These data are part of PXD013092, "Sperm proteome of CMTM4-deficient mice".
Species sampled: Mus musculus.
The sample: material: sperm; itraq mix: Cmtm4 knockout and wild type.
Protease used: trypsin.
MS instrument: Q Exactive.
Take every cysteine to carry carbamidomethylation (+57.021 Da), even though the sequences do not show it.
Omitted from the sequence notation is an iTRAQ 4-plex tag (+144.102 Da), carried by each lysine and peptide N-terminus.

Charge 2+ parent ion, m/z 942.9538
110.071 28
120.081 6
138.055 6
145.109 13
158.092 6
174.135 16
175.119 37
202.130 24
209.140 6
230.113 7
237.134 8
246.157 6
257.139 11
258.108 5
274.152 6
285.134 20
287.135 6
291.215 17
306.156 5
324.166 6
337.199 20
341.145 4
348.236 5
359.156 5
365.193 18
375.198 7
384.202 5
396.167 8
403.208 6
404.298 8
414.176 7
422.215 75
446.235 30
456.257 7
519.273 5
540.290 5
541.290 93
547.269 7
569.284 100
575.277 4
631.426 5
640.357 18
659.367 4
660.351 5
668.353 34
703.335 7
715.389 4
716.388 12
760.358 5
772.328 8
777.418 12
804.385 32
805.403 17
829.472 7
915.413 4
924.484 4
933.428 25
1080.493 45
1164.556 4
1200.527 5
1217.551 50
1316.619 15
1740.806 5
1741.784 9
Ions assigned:
y1 175.119
y3 375.198
y4 446.235
y5 575.277
y6 703.335
y7 804.385
y8 933.428
y9 1080.493
y10 1217.551
y11 1316.619
b1 202.130
b2 365.193
b3 422.215
b4 569.284
b5 668.353
b6 805.403
y1-NH3 158.092
y2-NH3 287.135
y8-H2O 915.413
y10-NH3 1200.527
b9-H2O 1164.556
a1 174.135
a2 337.199
a4 541.290
a5 640.357
a6 777.418
int VH-CO 209.140
int TQ 230.113
int VH 237.134
int HF-CO 257.139
int QE 258.108
int HF 285.134
int ETQ-H2O 341.145
int ETQ 359.156
int FVH 384.202
int HFE-H2O 396.167
int HFE 414.176
immonium H 110.071
immonium F 120.081
tag ion 145.109
What it could be:
1. GYGFVHFETQEAAER	99%
Mods: only the fixed ones | Theoretical neutral mass: 1883.8924 Da | Mass error: +0.3 ppm | Explained intensity: 84% | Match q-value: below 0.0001 | Species: Mus musculus | Precursor neutral mass: 1883.893 Da | Order taken from the database: A13-E14